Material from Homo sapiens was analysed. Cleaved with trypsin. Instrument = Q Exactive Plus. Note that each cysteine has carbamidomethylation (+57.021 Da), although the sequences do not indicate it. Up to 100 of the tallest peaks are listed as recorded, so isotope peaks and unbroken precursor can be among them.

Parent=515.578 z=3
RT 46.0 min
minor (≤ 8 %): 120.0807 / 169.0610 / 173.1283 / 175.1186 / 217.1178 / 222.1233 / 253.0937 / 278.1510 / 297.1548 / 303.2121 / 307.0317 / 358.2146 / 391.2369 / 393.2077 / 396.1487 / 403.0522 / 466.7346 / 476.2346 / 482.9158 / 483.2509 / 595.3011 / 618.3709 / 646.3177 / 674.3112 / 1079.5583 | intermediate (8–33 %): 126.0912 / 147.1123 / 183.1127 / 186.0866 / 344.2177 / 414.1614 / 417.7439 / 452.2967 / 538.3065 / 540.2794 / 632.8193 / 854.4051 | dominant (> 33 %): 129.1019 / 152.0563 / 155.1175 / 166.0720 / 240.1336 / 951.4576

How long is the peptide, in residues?
Residues: 14.

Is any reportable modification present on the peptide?
Yes; phosphorylation on S1.

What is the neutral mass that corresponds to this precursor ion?
Result 1543.712 Da; calc: (m/z − 1.00728) × 3.

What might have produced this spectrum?
  S[Phospho]LGQKPGGSDFLMK: 0.99

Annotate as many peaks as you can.
- 147.1123: y1
- 278.1510: y2
- 391.2369: y3
- 538.3065: y4
- 854.4051: y8
- 951.4576: y9
- 476.2346: y9 2+
- 1079.5583: y10
- 540.2794: y10 2+
- 632.8193: y12 2+
- 129.1019: y1-H2O
- 595.3011: y11-H2O 2+
- 183.1127: b2-H3PO4
- 240.1336: b3-H3PO4
- 253.0937: a2
- 482.9158: precursor-H3PO4 3+
- 186.0866: int(GQ)
- 414.1614: int(PGGSD)
- 120.0807: Imm-F
- 483.2509: precursor-H3PO4 3+ iso1

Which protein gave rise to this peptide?
Alpha-endosulfine (ENSA, O43768), residues 43 to 56.